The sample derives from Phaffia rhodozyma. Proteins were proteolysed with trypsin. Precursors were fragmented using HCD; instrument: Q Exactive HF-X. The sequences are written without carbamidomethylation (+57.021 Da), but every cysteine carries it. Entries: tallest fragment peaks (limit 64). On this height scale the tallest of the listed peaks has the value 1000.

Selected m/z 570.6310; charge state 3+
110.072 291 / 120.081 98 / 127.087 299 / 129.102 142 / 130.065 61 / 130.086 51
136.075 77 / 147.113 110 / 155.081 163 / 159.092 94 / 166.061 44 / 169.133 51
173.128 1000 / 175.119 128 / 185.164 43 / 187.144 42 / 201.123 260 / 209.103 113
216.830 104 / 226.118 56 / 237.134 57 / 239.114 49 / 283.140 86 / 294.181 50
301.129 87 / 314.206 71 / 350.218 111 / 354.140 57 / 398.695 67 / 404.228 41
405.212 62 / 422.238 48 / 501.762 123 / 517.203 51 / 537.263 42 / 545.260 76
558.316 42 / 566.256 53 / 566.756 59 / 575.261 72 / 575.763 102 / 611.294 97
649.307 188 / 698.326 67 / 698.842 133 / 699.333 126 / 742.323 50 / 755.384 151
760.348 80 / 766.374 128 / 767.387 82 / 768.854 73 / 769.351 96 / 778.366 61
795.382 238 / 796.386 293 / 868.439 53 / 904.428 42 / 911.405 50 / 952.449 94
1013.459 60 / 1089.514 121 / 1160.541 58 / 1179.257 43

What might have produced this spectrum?
SILVHAHWTQDQFK
Estimated probability: 0.99

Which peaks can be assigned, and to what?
[(147.113, "y1"), (294.181, "y2"), (422.238, "y3"), (537.263, "y4"), (766.374, "y6"), (952.449, "y7"), (1089.514, "y8"), (545.260, "y8^2+"), (1160.541, "y9"), (649.307, "y10^2+"), (698.842, "y11^2+"), (755.384, "y12^2+"), (201.123, "b2"), (314.206, "b3"), (129.102, "y1-18"), (130.086, "y1-17"), (404.228, "y3-18"), (405.212, "y3-17"), (173.128, "a2"), (209.103, "internal HA"), (237.134, "internal VH"), (350.218, "internal LVH"), (110.072, "immonium H"), (120.081, "immonium F"), (159.092, "immonium W")]

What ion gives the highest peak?
The peak at m/z 173.128 is the ion a2, which here means the first 2 residues (SI), charge 1+, minus CO.

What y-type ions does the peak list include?
y1, y2, y3, y4, y6, y7, y8, y9, y10, y11 and y12.